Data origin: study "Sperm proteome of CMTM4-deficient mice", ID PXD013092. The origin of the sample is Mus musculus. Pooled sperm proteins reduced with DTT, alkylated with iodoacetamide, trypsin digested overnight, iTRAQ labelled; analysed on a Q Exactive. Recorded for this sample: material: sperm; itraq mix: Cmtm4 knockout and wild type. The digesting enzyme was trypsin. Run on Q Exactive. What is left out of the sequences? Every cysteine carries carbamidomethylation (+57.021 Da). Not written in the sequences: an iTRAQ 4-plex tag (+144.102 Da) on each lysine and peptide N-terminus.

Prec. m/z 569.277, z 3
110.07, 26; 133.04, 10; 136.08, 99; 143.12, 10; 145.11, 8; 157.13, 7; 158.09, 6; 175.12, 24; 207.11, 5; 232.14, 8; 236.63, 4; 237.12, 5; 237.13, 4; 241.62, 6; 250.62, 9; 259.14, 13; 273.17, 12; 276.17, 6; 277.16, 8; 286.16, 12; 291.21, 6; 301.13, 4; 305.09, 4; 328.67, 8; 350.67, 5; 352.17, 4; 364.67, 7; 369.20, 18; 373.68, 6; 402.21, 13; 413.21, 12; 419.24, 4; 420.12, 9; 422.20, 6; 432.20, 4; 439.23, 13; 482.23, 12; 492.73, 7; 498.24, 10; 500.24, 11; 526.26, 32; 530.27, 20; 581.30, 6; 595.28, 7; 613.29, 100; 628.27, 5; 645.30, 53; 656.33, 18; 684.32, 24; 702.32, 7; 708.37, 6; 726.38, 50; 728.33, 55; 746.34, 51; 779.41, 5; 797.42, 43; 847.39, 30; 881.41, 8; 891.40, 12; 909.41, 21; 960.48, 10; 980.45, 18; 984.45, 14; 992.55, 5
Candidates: {"QEQDTYALSSYTR": "high"}
Mods: only the fixed ones | Matched intensity: 67% | Bonds covered: 12 of 12 | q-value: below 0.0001 | Organism: Mus musculus | Measured neutral mass: 1704.809 Da
Interpreted peaks: 175.12 = y1 +R; 276.17 = y2 +T; 439.23 = y3 +Y; 526.26 = y4 +S; 613.29 = y5 +S; 726.38 = y6 +L; 797.42 = y7 +A; 960.48 = y8 +Y; 273.17 = b1 +Q; 402.21 = b2 +E; 530.27 = b3 +Q; 645.30 = b4 +D; 746.34 = b5 +T; 909.41 = b6 +Y; 980.45 = b7 +A; 158.09 = y1-NH3; 259.14 = y2-NH3; 422.20 = y3-NH3; 595.28 = y5-H2O; 708.37 = y6-H2O; 779.41 = y7-H2O; 628.27 = b4-NH3; 728.33 = b5-H2O; 891.40 = b6-H2O; 881.41 = a6; 136.08 = immonium Y; 145.11 = whole tag